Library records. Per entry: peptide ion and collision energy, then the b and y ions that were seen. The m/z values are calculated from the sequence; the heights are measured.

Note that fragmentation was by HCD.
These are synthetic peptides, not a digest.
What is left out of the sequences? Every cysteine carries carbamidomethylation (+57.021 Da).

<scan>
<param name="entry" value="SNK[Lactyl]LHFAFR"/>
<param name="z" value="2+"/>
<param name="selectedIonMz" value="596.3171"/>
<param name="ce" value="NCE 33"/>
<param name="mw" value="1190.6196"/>
<mzs>175.119 202.082 258.145 322.187 339.180 393.224 395.722 402.198 495.780 515.282 540.293 552.801 652.341 677.352 790.436 799.410 870.447 990.552</mzs>
<intensities>42 11 6 11 19 23 4 64 20 3 58 10 10 100 66 4 3 26</intensities>
<assignment>"y1" "b2" "b4^2+" "y2" "y5^2+" "y3" "y6^2+" "b3" "y7^2+" "b4" "y4" "y8^2+" "b5" "y5" "y6" "b6" "b7" "y7"</assignment>
</scan>

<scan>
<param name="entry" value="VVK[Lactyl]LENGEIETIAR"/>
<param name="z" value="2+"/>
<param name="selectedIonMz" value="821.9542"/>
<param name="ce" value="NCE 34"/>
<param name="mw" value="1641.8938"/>
<mzs>175.119 199.144 246.156 399.260 460.288 512.344 589.330 702.414 888.479</mzs>
<intensities>87 14 15 100 23 9 12 17 74</intensities>
<assignment>"y1" "b2" "y2" "b3" "y4" "b4" "y5" "y6" "y8"</assignment>
</scan>

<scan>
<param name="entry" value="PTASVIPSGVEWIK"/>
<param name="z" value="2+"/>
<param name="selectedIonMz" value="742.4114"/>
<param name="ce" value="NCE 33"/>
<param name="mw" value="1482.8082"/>
<mzs>147.113 199.108 260.197 270.145 357.177 446.276 456.245 458.250 569.329 575.319 674.387 731.409 810.436 818.441 909.504 915.493 1028.578 1038.547 1127.646 1214.678 1285.715 1386.763</mzs>
<intensities>6 18 5 15 26 13 22 2 8 9 1 5 1 6 1 100 32 19 6 10 13 6</intensities>
<assignment>"y1" "b2" "y2" "b3" "b4" "y3" "b5" "y8^2+" "b6" "y4" "y5" "y6" "b9" "y7" "b10" "y8" "y9" "b11" "y10" "y11" "y12" "y13"</assignment>
</scan>

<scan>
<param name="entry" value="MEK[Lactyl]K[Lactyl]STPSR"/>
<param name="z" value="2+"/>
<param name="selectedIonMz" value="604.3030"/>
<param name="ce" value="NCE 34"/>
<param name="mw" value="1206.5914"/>
<mzs>175.119 261.090 262.151 331.165 359.204 460.251 461.206 473.731 474.261 547.283 661.323 747.400 946.455 947.516 1033.487 1076.558</mzs>
<intensities>41 15 14 2 46 22 36 2 22 100 3 90 7 74 3 24</intensities>
<assignment>"y1" "b2" "y2" "b4^2+" "y3" "y4" "b3" "b7^2+" "y7^2+" "y5" "b4" "y6" "b7" "y7" "b8" "y8"</assignment>
</scan>

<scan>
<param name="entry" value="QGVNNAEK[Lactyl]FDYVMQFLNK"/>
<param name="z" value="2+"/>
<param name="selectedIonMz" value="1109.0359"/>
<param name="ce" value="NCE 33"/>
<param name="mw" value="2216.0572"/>
<mzs>147.113 186.087 261.156 285.156 374.240 399.199 513.242 521.308 584.279 649.367 713.321 719.336 780.407 879.476 913.437 1042.539 1060.506 1157.566 1175.533 1304.634 1338.596 1437.664 1504.750 1633.793 1704.830 1818.873</mzs>
<intensities>28 43 100 58 58 24 6 99 5 44 10 3 95 29 9 42 4 55 14 58 9 4 35 25 12 5</intensities>
<assignment>"y1" "b2" "y2" "b3" "y3" "b4" "b5" "y4" "b6" "y5" "b7" "b12^2+" "y6" "y7" "b8" "y8" "b9" "y9" "b10" "y10" "b11" "b12" "y11" "y12" "y13" "y14"</assignment>
</scan>

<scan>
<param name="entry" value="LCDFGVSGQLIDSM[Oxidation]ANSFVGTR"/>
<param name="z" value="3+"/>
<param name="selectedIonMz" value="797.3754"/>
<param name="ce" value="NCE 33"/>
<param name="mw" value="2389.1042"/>
<mzs>175.119 276.167 333.188 432.257 579.325 593.239 666.357 780.400 836.361 851.437</mzs>
<intensities>42 8 44 21 24 7 28 66 8 100</intensities>
<assignment>"y1" "y2" "y3" "y4" "y5" "b5" "y6" "y7" "b8" "y8"</assignment>
</scan>